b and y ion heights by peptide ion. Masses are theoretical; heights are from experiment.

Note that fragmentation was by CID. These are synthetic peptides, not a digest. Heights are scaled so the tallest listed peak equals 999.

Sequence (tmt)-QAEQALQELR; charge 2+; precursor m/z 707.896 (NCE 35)
288.203		609 "y2+"
358.229		370 "b1+"
417.246		60 "y3+"
429.266		190 "b2+"
529.285		10 "y9++"
545.304		110 "y4+"
558.308		509 "b3+"
658.388		170 "y5+"
686.367		370 "b4+"
729.425		210 "y6+"
757.404		509 "b5+"
857.484		440 "y7+"
870.488		500 "b6+"
986.527		240 "y8+"
998.547		350 "b7+"
1057.564		679 "y9+"
1127.589		999 "b8+"
1240.673		250 "b9+"

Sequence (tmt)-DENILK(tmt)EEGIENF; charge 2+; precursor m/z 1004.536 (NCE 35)
345.197		60 "b1+"
474.240		40 "b2+"
586.358		90 "b6++"
588.283		90 "b3+"
650.879		180 "b7++"
701.367		160 "b4+"
715.401		310 "b8++"
743.911		360 "b9++"
800.453		280 "b10++"
814.451		110 "b5+"
864.975		539 "b11++"
921.996		999 "b12++"
1171.709		80 "b6+"
1194.620		110 "y8+"
1300.751		70 "b7+"
1307.704		100 "y9+"
1420.788		30 "y10+"
1429.794		40 "b8+"
1486.815		10 "b9+"
1534.831		50 "y11+"
1599.899		20 "b10+"
1663.874		50 "y12+"

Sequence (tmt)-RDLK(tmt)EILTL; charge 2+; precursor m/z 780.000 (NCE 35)
386.271		80 "b1+"
473.313		10 "y6++"
486.324		120 "b4++"
501.298		210 "b2+"
529.855		20 "y7++"
550.845		470 "b5++"
587.368		20 "y8++"
607.387		649 "b6++"
614.382		30 "b3+"
663.929		999 "b7++"
714.453		509 "b8++"
945.618		40 "y6+"
971.640		10 "b4+"
1058.702		260 "y7+"
1100.683		30 "b5+"
1173.729		100 "y8+"
1213.767		30 "b6+"
1326.851		30 "b7+"

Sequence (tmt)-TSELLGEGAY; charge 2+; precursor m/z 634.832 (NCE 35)
310.140		214 "y3+"
439.182		71 "y4+"
496.204		500 "y5+"
547.292		71 "b3+"
609.288		143 "y6+"
660.377		214 "b4+"
773.461		999 "b5+"
830.482		143 "b6+"
959.525		785 "b7+"
1016.546		214 "b8+"
1087.583		214 "b9+"

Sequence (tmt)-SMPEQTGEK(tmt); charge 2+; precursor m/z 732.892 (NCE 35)
317.202		290 "b1+"
332.197		50 "y4++"
376.276		190 "y1+"
396.227		10 "y5++"
448.243		300 "b2+"
505.318		80 "y2+"
509.274		20 "y7++"
545.295		30 "b3+"
562.340		150 "y3+"
574.795		20 "y8++"
663.387		150 "y4+"
674.338		210 "b4+"
791.446		140 "y5+"
802.397		80 "b5+"
903.444		110 "b6+"
920.489		50 "y6+"
960.466		40 "b7+"
1017.541		999 "y7+"
1089.508		200 "b8+"
1148.582		100 "y8+"

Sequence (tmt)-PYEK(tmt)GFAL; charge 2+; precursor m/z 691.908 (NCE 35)
350.207		20 "y3+"
488.797		170 "b4++"
490.286		60 "b2+"
517.308		190 "b5++"
590.842		939 "b6++"
619.329		230 "b3+"
626.361		999 "b7++"
764.487		220 "y5+"
893.529		80 "y6+"
1056.593		50 "y7+"

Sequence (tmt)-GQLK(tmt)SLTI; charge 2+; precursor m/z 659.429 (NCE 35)
287.192		30 "b1+"
415.250		90 "b2+"
443.300		210 "b4++"
452.307		20 "y6++"
486.816		420 "b5++"
528.334		90 "b3+"
543.358		589 "b6++"
593.882		999 "b7++"
790.524		100 "y5+"
885.592		20 "b4+"
903.608		70 "y6+"
972.624		20 "b5+"
1031.666		40 "y7+"
1085.708		10 "b6+"

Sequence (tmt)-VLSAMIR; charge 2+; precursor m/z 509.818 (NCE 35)
175.119		250 "y1+"
288.203		20 "y2+"
329.239		290 "b1+"
419.243		30 "y3+"
442.323		120 "b2+"
490.281		50 "y4+"
529.355		90 "b3+"
577.313		180 "y5+"
600.392		410 "b4+"
690.397		569 "y6+"
731.432		999 "b5+"
844.516		390 "b6+"

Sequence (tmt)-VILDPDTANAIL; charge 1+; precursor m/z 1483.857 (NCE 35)
442.323		40 "b2+"
555.407		80 "b3+"
670.434		999 "b4+"
814.430		50 "y8+"
882.513		240 "b6+"
983.561		60 "b7+"
1054.598		110 "b8+"
1155.626		20 "y11+"
1168.641		160 "b9+"
1239.678		430 "b10+"
1352.762		729 "b11+"

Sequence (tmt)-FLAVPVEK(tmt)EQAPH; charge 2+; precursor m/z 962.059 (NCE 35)
377.239		49 "b1+"
469.766		33 "y6++"
490.323		82 "b2+"
561.360		197 "b3+"
632.348		16 "y9++"
660.428		180 "b4+"
736.450		33 "b9++"
800.479		131 "b10++"
835.998		279 "b11++"
856.549		16 "b6+"
884.524		999 "b12++"
938.526		49 "y6+"
1263.689		279 "y9+"
1362.758		33 "y10+"
1433.795		16 "y11+"
1670.988		16 "b11+"
1768.041		82 "b12+"

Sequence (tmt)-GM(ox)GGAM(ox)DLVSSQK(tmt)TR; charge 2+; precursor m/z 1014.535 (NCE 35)
848.515		62 "y5+"
881.369		437 "b7+"
935.547		250 "y6+"
1034.616		62 "y7+"
1093.522		62 "b9+"
1147.700		999 "y8+"
1262.727		62 "y9+"

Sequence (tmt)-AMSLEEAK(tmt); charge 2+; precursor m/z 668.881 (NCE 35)
301.207		440 "b1+"
376.276		400 "y1+"
432.248		420 "b2+"
447.313		959 "y2+"
518.781		20 "y7++"
519.280		380 "b3+"
576.355		639 "y3+"
632.364		420 "b4+"
705.398		569 "y4+"
761.406		689 "b5+"
818.482		400 "y5+"
890.449		999 "b6+"
905.514		729 "y6+"
961.486		390 "b7+"
1036.555		699 "y7+"

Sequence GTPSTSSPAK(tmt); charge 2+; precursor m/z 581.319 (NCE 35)
376.276		30 "y1+"
444.209		20 "b5+"
502.285		999 "y8++"
531.241		30 "b6+"
544.366		370 "y3+"
618.273		60 "b7+"
631.398		120 "y4+"
718.430		110 "y5+"
819.477		30 "y6+"
906.509		10 "y7+"

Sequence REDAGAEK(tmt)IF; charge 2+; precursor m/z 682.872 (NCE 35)
286.151		60 "b2+"
401.178		500 "b3+"
418.758		20 "y5++"
447.268		20 "y6++"
472.215		90 "b4+"
482.787		30 "y7++"
529.237		50 "b5+"
543.791		360 "b8++"
600.274		999 "b6+"
604.822		110 "y9++"
636.428		230 "y3+"
729.316		150 "b7+"
765.471		50 "y4+"
836.508		40 "y5+"
893.529		110 "y6+"
964.567		619 "y7+"
1079.593		80 "y8+"
1086.574		10 "b8+"
1208.636		340 "y9+"